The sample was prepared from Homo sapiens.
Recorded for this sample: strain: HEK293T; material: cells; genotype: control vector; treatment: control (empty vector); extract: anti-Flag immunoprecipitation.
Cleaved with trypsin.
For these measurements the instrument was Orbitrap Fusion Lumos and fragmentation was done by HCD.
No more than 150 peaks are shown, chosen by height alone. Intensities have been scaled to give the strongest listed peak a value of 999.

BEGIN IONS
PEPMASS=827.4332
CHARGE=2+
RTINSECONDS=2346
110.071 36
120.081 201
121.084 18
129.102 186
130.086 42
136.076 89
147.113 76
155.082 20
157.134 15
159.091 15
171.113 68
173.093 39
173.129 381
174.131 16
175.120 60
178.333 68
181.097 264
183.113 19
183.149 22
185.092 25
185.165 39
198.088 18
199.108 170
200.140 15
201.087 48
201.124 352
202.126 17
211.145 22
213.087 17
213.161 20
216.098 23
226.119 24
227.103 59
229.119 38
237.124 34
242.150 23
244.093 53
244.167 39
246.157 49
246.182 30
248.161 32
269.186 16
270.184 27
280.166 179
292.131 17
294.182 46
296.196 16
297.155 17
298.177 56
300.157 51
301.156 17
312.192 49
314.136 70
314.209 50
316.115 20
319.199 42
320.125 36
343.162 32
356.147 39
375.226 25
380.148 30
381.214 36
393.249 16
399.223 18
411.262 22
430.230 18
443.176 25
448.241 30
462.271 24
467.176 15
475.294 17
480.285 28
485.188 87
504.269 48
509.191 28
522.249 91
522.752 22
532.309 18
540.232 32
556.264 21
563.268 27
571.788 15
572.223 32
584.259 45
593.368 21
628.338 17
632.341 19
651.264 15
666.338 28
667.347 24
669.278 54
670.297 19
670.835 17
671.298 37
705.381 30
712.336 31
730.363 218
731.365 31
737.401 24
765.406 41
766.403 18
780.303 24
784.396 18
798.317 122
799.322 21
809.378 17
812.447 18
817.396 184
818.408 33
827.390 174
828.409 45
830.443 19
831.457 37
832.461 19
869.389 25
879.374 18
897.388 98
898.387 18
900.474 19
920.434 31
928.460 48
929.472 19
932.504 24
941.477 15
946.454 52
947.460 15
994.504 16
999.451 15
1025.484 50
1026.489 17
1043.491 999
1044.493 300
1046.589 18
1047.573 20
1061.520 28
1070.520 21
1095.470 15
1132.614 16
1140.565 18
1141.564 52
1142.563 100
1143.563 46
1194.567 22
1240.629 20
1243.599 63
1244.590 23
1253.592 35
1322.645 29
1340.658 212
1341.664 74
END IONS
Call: TVLPTVPESPEEEVK [99%]
Chemical formula: C73H120N16O27; Precursor error: +0.6 ppm; Taxon: Homo sapiens; Precursor neutral mass: 1652.852 Da
Fragment assignments:
m/z 1043.491: y9
m/z 173.129: a2
m/z 201.124: b2
m/z 1044.493: y9 isotope
m/z 181.097: int PT-H2O
m/z 730.363: y6
m/z 1340.658: y12
m/z 129.102: y1-H2O
m/z 817.396: y7
m/z 280.166: int PTV-H2O
m/z 199.108: int PT
m/z 1142.563: y10
m/z 522.249: y9(2+)
m/z 485.188: int PEEE
m/z 147.113: y1
m/z 1341.664: y12 isotope
m/z 314.136: int PES
m/z 171.113: int PT-CO
m/z 1243.599: y11
m/z 227.103: int PE
m/z 298.177: int PTV
m/z 669.278: int PESPEE
m/z 314.209: b3
m/z 1025.484: y9-H2O
m/z 312.192: int LPT
m/z 504.269: y4
m/z 1143.563: y10 isotope
m/z 294.182: int LPT-H2O
m/z 584.259: int PEEEV
m/z 130.086: y1-NH3
m/z 356.147: int PEE
m/z 185.165: int VL-CO
m/z 229.119: int EV
m/z 540.232: int PESPE
m/z 731.365: y6 isotope
m/z 246.182: y2
m/z 1322.645: y12-H2O
m/z 563.268: y10-NH3(2+)
m/z 375.226: y3
m/z 185.092: int SP
m/z 443.176: int ESPE
m/z 183.149: int LP-CO
m/z 411.262: b4
m/z 522.752: y9(2+) isotope
m/z 211.145: int LP
m/z 593.368: b6-H2O
m/z 213.161: int VL
m/z 183.113: b2-H2O
m/z 202.126: b2 isotope
m/z 670.835: y12(2+)
m/z 1026.489: y9-H2O isotope
m/z 174.131: a2 isotope
m/z 296.196: b3-H2O
m/z 393.249: b4-H2O
m/z 571.788: y10(2+)